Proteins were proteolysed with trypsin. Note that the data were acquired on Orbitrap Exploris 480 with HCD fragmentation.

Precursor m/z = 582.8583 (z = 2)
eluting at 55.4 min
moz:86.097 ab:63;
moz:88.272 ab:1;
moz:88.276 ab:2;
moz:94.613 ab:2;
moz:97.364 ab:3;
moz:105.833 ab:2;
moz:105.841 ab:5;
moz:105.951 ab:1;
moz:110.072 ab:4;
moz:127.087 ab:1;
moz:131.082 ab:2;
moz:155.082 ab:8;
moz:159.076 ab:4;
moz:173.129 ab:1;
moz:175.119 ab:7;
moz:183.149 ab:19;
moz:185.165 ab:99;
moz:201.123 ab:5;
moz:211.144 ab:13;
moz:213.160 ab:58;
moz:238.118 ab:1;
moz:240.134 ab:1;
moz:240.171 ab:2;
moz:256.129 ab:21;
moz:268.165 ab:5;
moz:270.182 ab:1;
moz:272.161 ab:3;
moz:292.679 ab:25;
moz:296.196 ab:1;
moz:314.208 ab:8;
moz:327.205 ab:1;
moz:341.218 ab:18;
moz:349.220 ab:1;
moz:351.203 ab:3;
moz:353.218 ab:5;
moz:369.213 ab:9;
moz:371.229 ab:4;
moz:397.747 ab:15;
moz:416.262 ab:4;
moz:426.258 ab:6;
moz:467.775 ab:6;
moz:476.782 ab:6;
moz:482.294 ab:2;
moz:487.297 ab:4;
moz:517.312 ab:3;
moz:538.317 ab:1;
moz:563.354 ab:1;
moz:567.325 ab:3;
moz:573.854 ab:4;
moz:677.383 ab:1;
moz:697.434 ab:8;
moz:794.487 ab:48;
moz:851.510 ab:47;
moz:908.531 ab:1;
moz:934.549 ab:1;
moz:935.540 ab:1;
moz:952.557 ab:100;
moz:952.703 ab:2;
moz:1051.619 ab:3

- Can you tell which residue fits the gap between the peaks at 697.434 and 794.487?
  gap=97.053; residue=proline (P); residue mass=97.053

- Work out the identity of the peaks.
  175.12: y1; 416.26: y4; 487.30: y5; 292.68: y6++; 697.43: y7; 349.22: y7++; 794.49: y8; 397.75: y8++; 851.51: y9; 426.26: y9++; 952.56: y10; 476.78: y10++; 1051.62: y11; 213.16: b2; 314.21: b3; 371.23: b4; 567.33: y6-NH3; 934.55: y10-H2O; 467.78: y10-H2O++; 517.31: y11-H2O++; 296.20: b3-H2O; 353.22: b4-H2O; 563.35: b6-H2O; 185.17: a2; 573.85: precursor-H2O++; 127.09: internal-GP-CO; 131.08: internal-TG-CO; 155.08: internal-GP; 159.08: internal-TG; 173.13: internal-VT-CO; 183.15: internal-PL-CO; 201.12: internal-VT; 211.14: internal-PL; 238.12: internal-TGP-H2O; 256.13: internal-TGP; 268.17: internal-GPL; 369.21: internal-TGPL; 86.10: imm L/I

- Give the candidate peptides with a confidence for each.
  LVTGPLPAGALR (secure)

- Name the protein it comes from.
  Amino acid/amide ABC transporter membrane protein 2, HAAT family (Pden_3928, A1B900), residues 401 to 412.

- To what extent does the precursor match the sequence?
  Calculation gives m/z 582.8586, hence an error of -0.5 ppm.

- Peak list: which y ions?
  y1, y4, y5, y6, y7, y8, y9, y10 and y11.

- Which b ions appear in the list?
  b2, b3 and b4.